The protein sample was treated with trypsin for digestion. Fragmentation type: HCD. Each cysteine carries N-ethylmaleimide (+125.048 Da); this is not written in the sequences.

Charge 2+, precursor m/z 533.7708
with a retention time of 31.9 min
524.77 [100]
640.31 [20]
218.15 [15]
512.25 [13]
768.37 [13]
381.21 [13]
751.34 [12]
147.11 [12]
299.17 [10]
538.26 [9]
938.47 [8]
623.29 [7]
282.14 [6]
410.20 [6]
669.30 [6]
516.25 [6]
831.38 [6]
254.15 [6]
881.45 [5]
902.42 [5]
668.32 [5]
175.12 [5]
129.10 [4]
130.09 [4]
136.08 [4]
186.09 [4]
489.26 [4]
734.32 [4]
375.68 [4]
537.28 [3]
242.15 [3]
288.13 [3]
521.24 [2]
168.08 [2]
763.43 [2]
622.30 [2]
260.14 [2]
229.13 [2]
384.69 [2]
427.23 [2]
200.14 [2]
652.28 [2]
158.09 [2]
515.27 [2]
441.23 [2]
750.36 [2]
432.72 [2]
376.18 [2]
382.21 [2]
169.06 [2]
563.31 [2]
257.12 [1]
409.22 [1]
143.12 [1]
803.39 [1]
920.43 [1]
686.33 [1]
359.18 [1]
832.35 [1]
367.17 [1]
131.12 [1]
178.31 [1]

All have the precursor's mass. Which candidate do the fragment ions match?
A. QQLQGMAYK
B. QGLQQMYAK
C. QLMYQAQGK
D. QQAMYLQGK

B, that is, QGLQQMYAK.

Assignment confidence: very high
Marked peaks:
| m/z | ion |
|---|---|
| 524.77 | p-H2O++ |
| 640.31 | y5 |
| 218.15 | y2 |
| 512.25 | y4 |
| 768.37 | y6 |
| 381.21 | y3 |
| 751.34 | y6-NH3 |
| 147.11 | y1 |
| 299.17 | b3 |
| 538.26 | b5-NH3 |
| 938.47 | y8 |
| 623.29 | y5-NH3 |
| 282.14 | b3-NH3 |
| 410.20 | b4-NH3 |
| 669.30 | b6-NH3 |
| 831.38 | b7-H2O |
| 881.45 | y7 |
| 902.42 | b8-H2O |
| 668.32 | b6-H2O |
| 129.10 | y1-H2O |
| 130.09 | y1-NH3 |
| 136.08 | immonium Y |
| 186.09 | b2 |
| 537.28 | b5-H2O |
| 242.15 | LQ internal |
| 168.08 | b2-H2O |
| 229.13 | QQ-CO internal |
| 384.69 | y6++ |
| 427.23 | b4 |
| 200.14 | y2-H2O |
| 158.09 | a2 |
| 441.23 | y7++ |
| 432.72 | y7-NH3++ |
| 376.18 | y6-NH3++ |
| 169.06 | b2-NH3 |
| 257.12 | QQ internal |
| 409.22 | b4-H2O |
| 920.43 | b8 |
| 686.33 | b6 |